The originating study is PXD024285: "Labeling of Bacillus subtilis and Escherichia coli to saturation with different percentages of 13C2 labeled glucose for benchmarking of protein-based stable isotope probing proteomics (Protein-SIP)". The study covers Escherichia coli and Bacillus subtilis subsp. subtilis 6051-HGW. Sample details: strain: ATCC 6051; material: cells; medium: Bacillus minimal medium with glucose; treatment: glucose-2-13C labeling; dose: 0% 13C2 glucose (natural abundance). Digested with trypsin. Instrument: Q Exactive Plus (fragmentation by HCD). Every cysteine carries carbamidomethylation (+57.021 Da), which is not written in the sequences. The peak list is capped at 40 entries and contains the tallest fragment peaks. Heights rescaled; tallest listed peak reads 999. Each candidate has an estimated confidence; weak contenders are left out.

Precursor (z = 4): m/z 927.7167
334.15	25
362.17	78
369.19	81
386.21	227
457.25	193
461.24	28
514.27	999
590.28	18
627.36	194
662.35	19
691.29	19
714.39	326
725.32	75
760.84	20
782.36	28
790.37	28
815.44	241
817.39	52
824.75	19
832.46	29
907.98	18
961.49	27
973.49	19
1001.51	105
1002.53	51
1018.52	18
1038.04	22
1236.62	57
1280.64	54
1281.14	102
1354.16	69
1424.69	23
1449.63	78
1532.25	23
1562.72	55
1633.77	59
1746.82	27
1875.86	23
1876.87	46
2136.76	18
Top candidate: VFDVEEAGKTDEEIALEGIDKLSAFWTSLGAPNR (prob. 0.99)
Elemental formula: C165H255N41O56; Monoisotopic mass: 3706.8366 Da; Mass error: +0.3 ppm; Matched intensity: 92%; Protein match: Probable NADH-dependent butanol dehydrogenase 1 (yugJ, O05239); Residues: 311-344; Taxon: Bacillus subtilis; Residues whose order the peaks leave open: V1-D3, E6-A7, G8-E13, G18-A24, P32-R34
Fragment assignments: 334.15 (int FW), 362.17 (b3), 369.19 (y3-NH3), 386.21 (y3), 457.25 (y4), 461.24 (b4), 514.27 (y5), 590.28 (b5), 627.36 (y6), 714.39 (y7), 725.32 (b13(2+)), 790.37 (b7), 815.44 (y8), 817.39 (b15(2+)), 907.98 (y17-H2O(2+)), 973.49 (y27(3+)), 1001.51 (y9), 1038.04 (y19(2+)), 1236.62 (b23-NH3(2+)), 1280.64 (b24(2+)), 1281.14 (b24(2+) iso1), 1354.16 (b25(2+)), 1449.63 (b13), 1532.25 (b28-H2O(2+)), 1562.72 (b14), 1633.77 (b15), 1746.82 (b16), 1875.86 (b17), 1876.87 (b17 iso1)